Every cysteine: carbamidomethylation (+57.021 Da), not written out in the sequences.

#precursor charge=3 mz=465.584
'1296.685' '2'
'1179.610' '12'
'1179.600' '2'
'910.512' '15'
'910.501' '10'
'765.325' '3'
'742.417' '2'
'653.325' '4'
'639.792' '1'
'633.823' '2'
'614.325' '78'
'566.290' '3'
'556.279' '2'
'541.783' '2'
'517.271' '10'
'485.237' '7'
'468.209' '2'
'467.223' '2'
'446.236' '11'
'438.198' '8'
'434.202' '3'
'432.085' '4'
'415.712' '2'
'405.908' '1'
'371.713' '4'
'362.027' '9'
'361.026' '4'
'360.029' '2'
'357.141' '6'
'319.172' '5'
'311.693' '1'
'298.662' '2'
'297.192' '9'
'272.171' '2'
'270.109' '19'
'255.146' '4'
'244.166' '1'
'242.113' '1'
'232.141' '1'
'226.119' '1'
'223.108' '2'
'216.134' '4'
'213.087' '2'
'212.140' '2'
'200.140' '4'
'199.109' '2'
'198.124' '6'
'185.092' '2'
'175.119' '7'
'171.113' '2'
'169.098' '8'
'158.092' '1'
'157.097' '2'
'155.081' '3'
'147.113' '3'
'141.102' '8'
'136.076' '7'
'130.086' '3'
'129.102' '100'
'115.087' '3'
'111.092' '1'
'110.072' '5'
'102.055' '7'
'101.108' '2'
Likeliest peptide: KSPGDPAKPASSPR (confidence 99%)
PTMs: none; Theoretical neutral mass: 1393.7314 Da; Bond coverage: 10 of 13; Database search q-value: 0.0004; From protein: Holliday junction recognition protein (HJURP, Q8NCD3); Location: 200-213; Precursor neutral mass: 1393.730 Da
Explained peaks: 175.119 -> y1, 272.171 -> y2, 446.236 -> y4, 517.271 -> y5, 614.325 -> y6, 742.417 -> y7, 371.713 -> y7^2, 910.512 -> y9, 541.783 -> y11^2, 1179.610 -> y12, 633.823 -> y13^2, 216.134 -> b2, 157.097 -> b3^2, 485.237 -> b5, 653.325 -> b7, 158.092 -> y1-NH3, 255.146 -> y2-NH3, 298.662 -> y6-H2O^2, 198.124 -> b2-H2O, 199.109 -> b2-NH3, 467.223 -> b5-H2O, 468.209 -> b5-NH3, 101.108 -> a1, 141.102 -> internal PA-CO, 155.081 -> internal PG, 169.098 -> internal PA, 185.092 -> internal SP, 200.140 -> internal AK, 213.087 -> internal DP, 242.113 -> internal SPG, 270.109 -> internal PGD, 297.192 -> internal PAK, 357.141 -> internal SPGD, 438.198 -> internal PGDPA, 566.290 -> internal PGDPAK

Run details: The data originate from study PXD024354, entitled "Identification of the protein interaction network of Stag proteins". Material from Homo sapiens was analysed. Sample details: strain: HCT116 RAD21-mAID-mClover OsTIR1; material: chromatin-bound protein immunoprecipitate. Protease used: trypsin. For these measurements the instrument was Q Exactive. The software merged each recognised isotope cluster into one peak at charge 1.